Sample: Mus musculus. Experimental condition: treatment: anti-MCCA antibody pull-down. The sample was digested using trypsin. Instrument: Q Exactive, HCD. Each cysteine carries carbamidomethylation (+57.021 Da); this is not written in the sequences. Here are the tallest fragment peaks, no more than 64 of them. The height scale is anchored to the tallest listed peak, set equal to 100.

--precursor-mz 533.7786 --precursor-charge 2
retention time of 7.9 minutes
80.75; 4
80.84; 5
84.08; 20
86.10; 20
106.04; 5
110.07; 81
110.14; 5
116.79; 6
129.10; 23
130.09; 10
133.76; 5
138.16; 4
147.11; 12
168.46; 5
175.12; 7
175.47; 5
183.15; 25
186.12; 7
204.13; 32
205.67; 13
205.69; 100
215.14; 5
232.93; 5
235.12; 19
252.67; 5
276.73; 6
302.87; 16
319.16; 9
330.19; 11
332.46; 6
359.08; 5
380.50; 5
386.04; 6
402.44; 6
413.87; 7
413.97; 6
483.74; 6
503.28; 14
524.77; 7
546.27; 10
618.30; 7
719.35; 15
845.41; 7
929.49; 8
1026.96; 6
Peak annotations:
ion	m/z
y1	147.11
y2	204.13
y3	319.16
y5	503.28
y6	618.30
y7	719.35
y9	929.49
b2	235.12
y1-18	129.10
y1-17	130.09
y2-18	186.12
b3-18	330.19
b5-18	546.27
b8-18	845.41
parent-18^2	524.77
int. IT	215.14
imm(K-17)	84.08
imm(L/I)	86.10
imm(H)	110.07
Matches:
1. HPITN[+0.9840]AIDGK: high, 99%
Modifications: deamidation on N5 | Formula: C46H75N13O16 | Precursor error: -2.6 ppm | Explained intensity: 54% | Bonds covered: 8 of 9 | Protein: Laminin subunit alpha-2 (Lama2, Q60675) | Residues: 93-102